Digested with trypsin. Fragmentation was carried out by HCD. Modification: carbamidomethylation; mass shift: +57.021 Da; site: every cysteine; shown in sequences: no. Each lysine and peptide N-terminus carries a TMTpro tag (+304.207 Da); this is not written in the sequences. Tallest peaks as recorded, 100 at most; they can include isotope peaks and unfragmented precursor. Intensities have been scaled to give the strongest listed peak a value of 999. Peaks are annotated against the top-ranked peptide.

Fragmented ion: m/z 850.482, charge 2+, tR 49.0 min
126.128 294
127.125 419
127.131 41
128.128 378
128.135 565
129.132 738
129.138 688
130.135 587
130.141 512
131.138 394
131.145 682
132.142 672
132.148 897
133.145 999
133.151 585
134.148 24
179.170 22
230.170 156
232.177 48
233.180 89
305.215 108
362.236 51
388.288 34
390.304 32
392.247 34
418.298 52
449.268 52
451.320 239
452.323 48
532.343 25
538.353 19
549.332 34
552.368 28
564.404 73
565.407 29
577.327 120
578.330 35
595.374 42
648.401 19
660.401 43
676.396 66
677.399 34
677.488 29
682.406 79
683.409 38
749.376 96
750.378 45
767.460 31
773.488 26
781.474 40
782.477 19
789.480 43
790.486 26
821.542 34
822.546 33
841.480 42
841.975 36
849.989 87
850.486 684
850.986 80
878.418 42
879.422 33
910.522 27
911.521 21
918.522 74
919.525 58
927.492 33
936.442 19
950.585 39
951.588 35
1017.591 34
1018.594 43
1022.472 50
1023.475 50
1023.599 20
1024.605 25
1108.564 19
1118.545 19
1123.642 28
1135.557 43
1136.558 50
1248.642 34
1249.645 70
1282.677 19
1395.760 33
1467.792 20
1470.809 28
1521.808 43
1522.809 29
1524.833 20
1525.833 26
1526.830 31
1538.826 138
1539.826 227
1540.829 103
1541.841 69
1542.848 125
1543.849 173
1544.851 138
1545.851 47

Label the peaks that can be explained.
tag reporter = 126.128, tag reporter = 127.125, tag reporter = 127.131, tag reporter = 128.128, tag reporter = 128.135, tag reporter = 129.132, tag reporter = 129.138, tag reporter = 130.135, tag reporter = 130.141, tag reporter = 131.138, tag reporter = 131.145, tag reporter = 132.142, tag reporter = 132.148, tag reporter = 133.145, tag reporter = 133.151, tag reporter = 134.148, intact tag = 305.215, a(1) = 390.304, b(1) = 418.298, y(1) = 451.320, y(1) isotope = 452.323, b(2) = 532.343, y(2) = 552.368, b(3) = 660.401, y(4) = 767.460, b(4) = 773.488, precursor-18^2 = 841.480, precursor-18^2 isotope = 841.975, precursor^2 = 850.486, precursor^2 isotope = 850.986, y(5) = 927.492, b(8) = 1249.645, y(8) = 1282.677

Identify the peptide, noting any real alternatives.
INQLCSQTK (probable, 90%); alternatively GSQGDEGSLLK at M+1 (unlikely, 5%)
More than one sequence is compatible with the scan.
Looks chimeric with: SGQVLEVSGSK, 2+, precursor 850.00. Ions: b(2) = 449.268, y(2) = 538.353, b(3) = 577.327, y(3) = 595.374, b(4) = 676.396, y(4) = 682.406, y(5) = 781.474, b(5) = 789.480, y(6) = 910.522, b(6) = 918.522, b(7) = 1017.591, y(7) = 1023.599